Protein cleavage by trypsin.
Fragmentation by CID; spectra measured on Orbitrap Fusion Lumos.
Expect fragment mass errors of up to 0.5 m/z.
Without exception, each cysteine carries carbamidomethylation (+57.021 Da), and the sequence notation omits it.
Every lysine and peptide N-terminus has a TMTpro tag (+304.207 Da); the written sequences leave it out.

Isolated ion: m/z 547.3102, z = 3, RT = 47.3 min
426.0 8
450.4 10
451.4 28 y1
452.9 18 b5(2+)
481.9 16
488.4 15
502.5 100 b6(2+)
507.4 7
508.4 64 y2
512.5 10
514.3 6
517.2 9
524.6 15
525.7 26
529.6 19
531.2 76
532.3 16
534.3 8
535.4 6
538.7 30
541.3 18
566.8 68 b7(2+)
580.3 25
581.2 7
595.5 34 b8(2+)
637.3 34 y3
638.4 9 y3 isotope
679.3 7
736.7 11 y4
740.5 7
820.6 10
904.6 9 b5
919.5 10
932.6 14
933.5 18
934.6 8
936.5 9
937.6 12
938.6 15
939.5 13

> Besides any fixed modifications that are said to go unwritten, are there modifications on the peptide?
None to report.

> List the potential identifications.
DQIQDVEGK, probability 99%

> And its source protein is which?
Leucine-rich repeat flightless-interacting protein 1 (LRRFIP1, Q32MZ4), residues 144 to 152.

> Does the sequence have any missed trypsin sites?
Zero missed sites.